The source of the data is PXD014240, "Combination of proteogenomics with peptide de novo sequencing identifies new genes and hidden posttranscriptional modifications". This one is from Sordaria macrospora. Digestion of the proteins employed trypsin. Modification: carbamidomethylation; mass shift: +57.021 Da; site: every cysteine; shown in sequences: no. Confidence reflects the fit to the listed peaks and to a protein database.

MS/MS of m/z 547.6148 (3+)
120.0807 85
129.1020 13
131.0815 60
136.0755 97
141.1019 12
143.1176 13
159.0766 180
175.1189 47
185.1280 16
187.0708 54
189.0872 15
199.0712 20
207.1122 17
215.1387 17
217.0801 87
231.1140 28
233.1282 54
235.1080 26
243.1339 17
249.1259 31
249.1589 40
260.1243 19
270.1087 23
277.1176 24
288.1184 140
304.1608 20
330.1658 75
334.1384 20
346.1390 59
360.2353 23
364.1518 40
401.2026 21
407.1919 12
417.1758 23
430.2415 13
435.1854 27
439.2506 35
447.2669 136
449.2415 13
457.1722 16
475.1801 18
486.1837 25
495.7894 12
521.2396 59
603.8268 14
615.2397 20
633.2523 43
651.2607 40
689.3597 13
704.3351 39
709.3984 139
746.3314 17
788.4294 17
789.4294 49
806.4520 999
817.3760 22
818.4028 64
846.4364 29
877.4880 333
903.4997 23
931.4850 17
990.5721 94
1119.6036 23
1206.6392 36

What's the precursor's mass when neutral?
1639.823 Da, i.e. (m/z − 1.00728) × 3.

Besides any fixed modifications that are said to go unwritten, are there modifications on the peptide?
Negative.

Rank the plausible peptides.
TGEFSEIAPYVSGKR, 99%

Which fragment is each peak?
[(806.45, "y7"), (877.49, "y8"), (159.08, "b2"), (288.12, "b3"), (709.40, "y6"), (447.27, "y4"), (136.08, "Y immonium"), (990.57, "y9"), (217.08, "internal SE"), (120.08, "F immonium"), (330.17, "internal SEI"), (131.08, "a2"), (346.14, "internal EFS-H2O"), (187.07, "internal GE"), (789.43, "y7-NH3"), (175.12, "y1"), (633.25, "b6-H2O"), (364.15, "internal EFS"), (651.26, "b6"), (1206.64, "y11"), (439.25, "y8²⁺"), (435.19, "b4"), (235.11, "internal FS"), (277.12, "internal EF"), (270.11, "b3-H2O"), (417.18, "b4-H2O"), (360.24, "y3"), (817.38, "b8-H2O"), (401.20, "internal SEIA"), (199.07, "internal SE-H2O"), (334.14, "internal GEF"), (260.12, "a3"), (215.14, "internal EI-CO"), (207.11, "internal FS-CO"), (243.13, "internal EI"), (746.33, "b7-H2O"), (185.13, "internal IA"), (189.09, "internal SE-CO"), (603.83, "y11²⁺"), (430.24, "y4-NH3"), (407.19, "a4"), (495.79, "y9²⁺")]